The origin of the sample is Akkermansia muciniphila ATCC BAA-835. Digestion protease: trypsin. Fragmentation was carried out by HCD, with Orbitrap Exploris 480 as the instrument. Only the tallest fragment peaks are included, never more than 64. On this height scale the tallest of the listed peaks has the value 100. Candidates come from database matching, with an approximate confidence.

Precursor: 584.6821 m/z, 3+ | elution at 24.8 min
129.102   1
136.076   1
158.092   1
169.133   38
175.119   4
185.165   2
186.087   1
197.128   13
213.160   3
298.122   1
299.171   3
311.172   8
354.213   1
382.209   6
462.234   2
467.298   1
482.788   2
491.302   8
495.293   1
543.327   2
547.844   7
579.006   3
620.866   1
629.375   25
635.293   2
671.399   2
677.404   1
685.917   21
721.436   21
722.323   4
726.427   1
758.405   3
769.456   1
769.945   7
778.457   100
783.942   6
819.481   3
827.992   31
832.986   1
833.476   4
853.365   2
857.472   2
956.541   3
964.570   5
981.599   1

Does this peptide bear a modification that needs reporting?
No reportable modification.

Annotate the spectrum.
immonium Y: 136.076
y(1)-17: 158.092
a(2): 169.133
y(1): 175.119
internal-NA: 186.087
b(2): 197.128
internal-NAL: 299.171
b(3): 311.172
a(4): 354.213
b(4): 382.209
internal-NALY: 462.234
a(5): 467.298
y(9)-17^2: 482.788
y(9)^2: 491.302
b(5): 495.293
y(5): 543.327
y(10)^2: 547.844
precursor-17^3: 579.006
y(11)-17^2: 620.866
y(11)^2: 629.375
y(12)-17^2: 677.404
y(12)^2: 685.917
y(13)^2: 721.436
y(14)-18^2: 769.456
y(14)-17^2: 769.945
y(14)^2: 778.457
y(15)-17^2: 819.481
y(15)^2: 827.992
y(9)-17: 964.570
y(9): 981.599

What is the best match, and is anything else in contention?
PVNALYLPGRKPAVTR
Probability correct: 0.99

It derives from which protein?
Thiol:disulfide interchange protein-like protein (Amuc_0343, B2UMX6), residues 743 to 758.